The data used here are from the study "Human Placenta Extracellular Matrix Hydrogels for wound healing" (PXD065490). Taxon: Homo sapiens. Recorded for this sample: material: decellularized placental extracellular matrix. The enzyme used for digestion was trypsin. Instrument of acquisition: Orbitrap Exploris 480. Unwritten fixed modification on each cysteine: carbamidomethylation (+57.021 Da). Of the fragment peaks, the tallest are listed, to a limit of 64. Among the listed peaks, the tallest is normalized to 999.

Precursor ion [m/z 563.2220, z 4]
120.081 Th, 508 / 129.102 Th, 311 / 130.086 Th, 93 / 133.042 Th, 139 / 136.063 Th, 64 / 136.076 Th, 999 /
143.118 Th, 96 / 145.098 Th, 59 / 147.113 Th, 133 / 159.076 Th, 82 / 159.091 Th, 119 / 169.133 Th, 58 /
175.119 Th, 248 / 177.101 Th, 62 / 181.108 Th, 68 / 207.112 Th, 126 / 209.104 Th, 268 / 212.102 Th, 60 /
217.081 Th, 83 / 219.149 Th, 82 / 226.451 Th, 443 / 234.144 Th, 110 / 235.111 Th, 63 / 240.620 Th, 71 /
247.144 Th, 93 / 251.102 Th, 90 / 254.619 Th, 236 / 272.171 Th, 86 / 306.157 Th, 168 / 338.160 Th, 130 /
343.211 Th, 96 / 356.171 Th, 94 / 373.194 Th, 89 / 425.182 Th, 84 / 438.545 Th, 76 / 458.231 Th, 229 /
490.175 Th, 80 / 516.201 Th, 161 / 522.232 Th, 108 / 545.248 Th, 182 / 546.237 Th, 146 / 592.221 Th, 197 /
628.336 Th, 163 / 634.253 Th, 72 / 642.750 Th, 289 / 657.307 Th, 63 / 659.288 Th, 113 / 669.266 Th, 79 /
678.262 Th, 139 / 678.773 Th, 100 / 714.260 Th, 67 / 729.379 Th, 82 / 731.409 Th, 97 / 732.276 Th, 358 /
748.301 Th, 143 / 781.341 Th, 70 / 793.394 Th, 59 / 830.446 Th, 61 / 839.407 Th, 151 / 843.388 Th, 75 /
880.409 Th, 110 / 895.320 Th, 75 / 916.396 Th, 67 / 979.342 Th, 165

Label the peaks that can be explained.
147.113 = y1, 234.144 = y2, 522.232 = y4, 659.288 = y5, 979.342 = y7, 490.175 = y7^2, 592.221 = y9^2, 642.750 = y10^2, 678.262 = y11^2, 209.104 = b2, 356.171 = b3, 516.201 = b4, 732.276 = b6, 129.102 = y1-H2O, 130.086 = y1-NH3, 669.266 = y11-H2O^2, 338.160 = b3-H2O, 714.260 = b6-H2O, 181.108 = a2, 159.076 = internal TG, 217.081 = internal TD, 120.081 = imm. F, 133.042 = imm. C(cam), 136.076 = imm. Y

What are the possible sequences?
HAFCTDYATGFCCHCQSK, probability 99%
Probably co-isolated: RGDMSSNPAKETFTTGLDAPR (4+), giving 175.119 = y1, 272.171 = y2, 458.231 = y4, 628.336 = y6, 748.301 = b7, 916.396 = b9